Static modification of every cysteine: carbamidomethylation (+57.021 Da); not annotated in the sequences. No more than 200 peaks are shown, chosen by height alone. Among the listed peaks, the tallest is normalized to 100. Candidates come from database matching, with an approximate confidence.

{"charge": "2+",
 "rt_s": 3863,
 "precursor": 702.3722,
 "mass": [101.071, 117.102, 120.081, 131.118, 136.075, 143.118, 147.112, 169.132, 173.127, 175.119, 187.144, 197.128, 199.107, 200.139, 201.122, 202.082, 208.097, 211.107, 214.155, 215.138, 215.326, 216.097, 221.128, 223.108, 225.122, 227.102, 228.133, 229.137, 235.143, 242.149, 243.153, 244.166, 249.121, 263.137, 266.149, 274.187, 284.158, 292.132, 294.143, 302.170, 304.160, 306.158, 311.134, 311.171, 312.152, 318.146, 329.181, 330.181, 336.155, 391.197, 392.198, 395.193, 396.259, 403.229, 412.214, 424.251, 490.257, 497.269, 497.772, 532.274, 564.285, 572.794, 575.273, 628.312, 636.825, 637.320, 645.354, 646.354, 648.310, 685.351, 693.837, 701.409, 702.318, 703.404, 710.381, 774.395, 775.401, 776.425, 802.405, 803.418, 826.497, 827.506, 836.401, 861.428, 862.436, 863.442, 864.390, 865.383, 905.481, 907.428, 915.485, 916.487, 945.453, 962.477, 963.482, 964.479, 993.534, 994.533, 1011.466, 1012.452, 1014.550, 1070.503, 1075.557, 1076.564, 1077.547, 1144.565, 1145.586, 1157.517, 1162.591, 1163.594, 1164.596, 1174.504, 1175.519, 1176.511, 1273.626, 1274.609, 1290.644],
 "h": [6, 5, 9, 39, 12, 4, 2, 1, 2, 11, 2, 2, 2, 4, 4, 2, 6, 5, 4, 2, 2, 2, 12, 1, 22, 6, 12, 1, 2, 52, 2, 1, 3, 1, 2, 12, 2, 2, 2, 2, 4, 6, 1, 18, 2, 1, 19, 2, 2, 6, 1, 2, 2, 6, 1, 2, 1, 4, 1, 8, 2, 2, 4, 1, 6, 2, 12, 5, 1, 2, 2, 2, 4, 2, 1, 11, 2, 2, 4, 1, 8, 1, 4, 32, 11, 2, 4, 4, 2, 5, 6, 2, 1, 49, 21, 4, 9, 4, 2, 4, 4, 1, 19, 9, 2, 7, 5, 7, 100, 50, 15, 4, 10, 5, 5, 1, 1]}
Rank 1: LQSLTSELEEVR
Chance of being right: 99%
PTMs: none
Chemical formula: C59H102N16O23
Calculated monoisotopic mass: 1402.7304 Da
Precursor mass error: -0.4 ppm
Intensity explained: 64%
Organism: Nasonia vitripennis
Residues whose order the peaks leave open: none
Fragment matches:
- 1162.591: y10+
- 242.149: b2+
- 1163.594: y10+ isotope
- 962.477: y8+
- 861.428: y7+
- 225.122: b2-NH3+
- 963.482: y8+ isotope
- 1075.557: y9+
- 329.181: b3+
- 311.171: b3-H2O+
- 1164.596: y10+ 2nd isotope
- 274.187: y2+
- 645.354: y5+
- 774.395: y6+
- 175.119: y1+
- 862.436: y7+ isotope
- 1076.564: y9+ isotope
- 532.274: y4+
- 101.071: imm. Q
- 403.229: y3+
- 636.825: y11-H2O++
- 1273.626: y11-NH3+
- 646.354: y5+ isotope
- 964.479: y8+ 2nd isotope
- 214.155: a2+
- 201.122: SL internal
- 215.138: LT internal
- 572.794: y10-H2O++
- 216.097: QS internal
- 243.153: b2+ isotope
- 173.127: SL-CO internal
- 187.144: LT-CO internal
- 302.170: SLT internal
- 197.128: LT-H2O internal
- 424.251: b4-H2O+
- 284.158: SLT-H2O internal
- 775.401: y6+ isotope
- 312.152: b3-NH3+
- 863.442: y7+ 2nd isotope
- 330.181: b3+ isotope
- 1290.644: y11+
- 945.453: y8-NH3+

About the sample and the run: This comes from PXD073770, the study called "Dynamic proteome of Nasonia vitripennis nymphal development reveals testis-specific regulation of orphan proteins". Taxon: Nasonia vitripennis. Digest: trypsin. Spectra were acquired on Q Exactive HF.